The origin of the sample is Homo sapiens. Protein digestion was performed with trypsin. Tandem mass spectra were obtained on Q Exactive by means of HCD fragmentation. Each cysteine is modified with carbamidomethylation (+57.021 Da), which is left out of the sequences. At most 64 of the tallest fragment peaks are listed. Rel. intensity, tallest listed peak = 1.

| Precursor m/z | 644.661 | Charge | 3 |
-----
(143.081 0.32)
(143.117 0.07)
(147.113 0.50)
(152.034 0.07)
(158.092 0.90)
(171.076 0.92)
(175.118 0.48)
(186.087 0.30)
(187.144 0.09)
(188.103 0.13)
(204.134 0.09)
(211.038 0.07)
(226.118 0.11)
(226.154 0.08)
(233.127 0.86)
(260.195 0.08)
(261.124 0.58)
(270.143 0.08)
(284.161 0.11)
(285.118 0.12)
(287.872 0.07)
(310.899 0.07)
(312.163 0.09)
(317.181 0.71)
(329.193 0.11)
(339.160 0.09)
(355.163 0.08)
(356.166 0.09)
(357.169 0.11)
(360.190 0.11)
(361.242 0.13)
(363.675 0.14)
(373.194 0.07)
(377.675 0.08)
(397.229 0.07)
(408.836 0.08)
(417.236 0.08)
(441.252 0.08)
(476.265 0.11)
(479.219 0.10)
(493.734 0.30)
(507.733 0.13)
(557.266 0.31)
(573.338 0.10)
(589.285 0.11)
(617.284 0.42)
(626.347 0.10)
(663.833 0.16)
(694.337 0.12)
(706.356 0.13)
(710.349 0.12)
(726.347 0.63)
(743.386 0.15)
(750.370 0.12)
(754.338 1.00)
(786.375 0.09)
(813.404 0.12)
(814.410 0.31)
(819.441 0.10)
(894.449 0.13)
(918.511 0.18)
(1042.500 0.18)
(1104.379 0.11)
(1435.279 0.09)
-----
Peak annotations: {"y1 +K": 147.113, "y2 +L": 260.195, "y3 +T": 361.242, "y4 +D": 476.265, "y6 +TE": 706.356, "y7 +L": 819.441, "y8 +V": 918.511, "b5": 617.284, "b6 +H": 754.338, "b6++": 377.675, "b8++ +PY": 507.733, "b9++ +V": 557.266, "b13++": 786.375, "a5": 589.285, "a6": 726.347, "int PYV": 360.190}
Best candidate: NMRSQHPYVLTEDTLK, 0.99
Modified residues: none | Molecular formula: C83H134N24O27S | Share of listed intensity explained: 30% | Cleavages seen: 9 of 15 | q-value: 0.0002 | Protein: Collagen alpha-3(VI) chain (COL6A3, P12111) | Location: 1916-1931 | Measured neutral mass: 1930.961 Da